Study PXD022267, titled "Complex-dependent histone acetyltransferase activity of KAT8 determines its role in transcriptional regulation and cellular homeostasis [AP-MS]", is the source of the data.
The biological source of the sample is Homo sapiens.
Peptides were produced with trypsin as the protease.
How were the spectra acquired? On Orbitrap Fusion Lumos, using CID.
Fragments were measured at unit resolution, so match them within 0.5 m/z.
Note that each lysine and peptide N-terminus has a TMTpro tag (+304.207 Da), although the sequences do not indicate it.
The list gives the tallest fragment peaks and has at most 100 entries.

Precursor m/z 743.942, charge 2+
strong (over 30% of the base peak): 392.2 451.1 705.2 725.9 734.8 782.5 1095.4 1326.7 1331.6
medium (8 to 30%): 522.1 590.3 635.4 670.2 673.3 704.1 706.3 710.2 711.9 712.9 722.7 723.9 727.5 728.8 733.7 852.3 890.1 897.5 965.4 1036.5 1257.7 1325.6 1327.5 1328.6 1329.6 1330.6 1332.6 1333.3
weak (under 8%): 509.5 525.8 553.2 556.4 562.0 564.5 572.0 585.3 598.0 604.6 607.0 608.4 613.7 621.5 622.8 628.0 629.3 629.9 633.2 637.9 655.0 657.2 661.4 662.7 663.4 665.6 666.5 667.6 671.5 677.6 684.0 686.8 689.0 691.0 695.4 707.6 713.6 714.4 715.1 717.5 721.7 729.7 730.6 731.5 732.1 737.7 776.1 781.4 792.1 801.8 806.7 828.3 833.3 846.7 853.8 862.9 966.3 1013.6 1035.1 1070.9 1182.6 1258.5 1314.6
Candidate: SPTDFLAK
Est. probability: 99%
Lower-ranked matches: none
PTMs: only the fixed ones
Molecular formula: C56[13C]14H113N11[15N]4O19
Monoisotopic mass: 1485.8688 Da
Matched intensity: 45%
Bond coverage: 6 of 7
Protein match: Leucine-rich PPR motif-containing protein, mitochondrial (LRPPRC, P42704)
Location: 180-187
Precursor neutral mass: 1485.869 Da
Specificity: one end was not made by the enzyme
Order taken from the database: P2-T3
Marked peaks:
m/z 451.1: y1 +K
m/z 522.1: y2 +A
m/z 635.4: y3 +L
m/z 782.5: y4 +F
m/z 897.5: y5 +D
m/z 1095.4: y7 +PT
m/z 392.2: b1 +S
m/z 590.3: b3 +PT
m/z 705.2: b4 +D
m/z 852.3: b5 +F
m/z 965.4: b6 +L
m/z 1036.5: b7 +A
m/z 734.8: parent-H2O²⁺
m/z 706.3: b4 iso1
m/z 966.3: b6 iso1